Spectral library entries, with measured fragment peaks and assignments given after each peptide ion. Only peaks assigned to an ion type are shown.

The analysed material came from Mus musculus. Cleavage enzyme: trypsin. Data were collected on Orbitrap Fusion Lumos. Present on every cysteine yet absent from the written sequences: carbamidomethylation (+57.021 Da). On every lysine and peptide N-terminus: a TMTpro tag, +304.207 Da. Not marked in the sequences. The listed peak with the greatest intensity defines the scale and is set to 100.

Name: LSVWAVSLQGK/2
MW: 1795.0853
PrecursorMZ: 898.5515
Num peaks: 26
159.092 39 imm. W
305.216 48 tag ion
390.305 41 a_1
418.301 100 b_1
451.321 35 y_1
487.321 13 b_2-H2O
505.335 84 b_2
508.342 74 y_2
576.408 34 a_3
586.391 33 b_3-H2O
604.403 74 b_3
619.379 18 y_3-NH3
636.400 40 y_3
749.484 25 y_4
762.486 29 a_4
790.482 65 b_4
836.519 57 y_5
861.516 91 b_5
935.587 25 y_6
960.576 50 b_6
1006.627 30 y_7
1029.601 24 b_7-H2O
1047.623 27 b_7
1142.708 17 b_8-H2O
1192.698 24 y_8
1288.755 15 b_9
Confidence in the match: near certain

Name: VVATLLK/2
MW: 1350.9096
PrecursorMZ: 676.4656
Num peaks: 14
305.216 74 tag ion
376.292 45 a_1
404.285 100 b_1
451.323 82 y_1
503.351 53 b_2
564.408 32 y_2
574.392 44 b_3
657.427 15 b_4-H2O
770.522 21 b_5-H2O
778.540 22 y_4
788.521 35 b_5
849.581 26 y_5
901.601 17 b_6
948.653 20 y_6
Confidence in the match: very likely

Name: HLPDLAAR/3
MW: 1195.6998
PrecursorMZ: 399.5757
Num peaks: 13
110.072 100 imm. H
175.120 29 y_1
213.090 13 internal PD
221.641 24 b_1^2
305.216 21 tag ion
321.686 15 y_6^2
326.172 11 internal LPD
414.280 31 a_1
430.279 38 y_4
442.274 65 b_1
545.309 43 y_5
642.364 25 y_6
755.457 12 y_7
Confidence in the match: near certain

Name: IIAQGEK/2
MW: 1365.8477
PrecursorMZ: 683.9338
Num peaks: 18
305.216 46 tag ion
390.305 43 a_1
418.301 100 b_1
451.322 36 y_1
503.388 5 a_2
531.384 48 b_2
574.424 4 a_3
580.368 9 y_2
602.423 36 b_3
637.387 44 y_3
702.487 7 a_4
730.481 23 b_4
747.439 5 y_4-H2O
748.422 13 y_4-NH3
765.447 19 y_4
787.500 7 b_5
836.484 39 y_5
949.568 34 y_6
Confidence in the match: near certain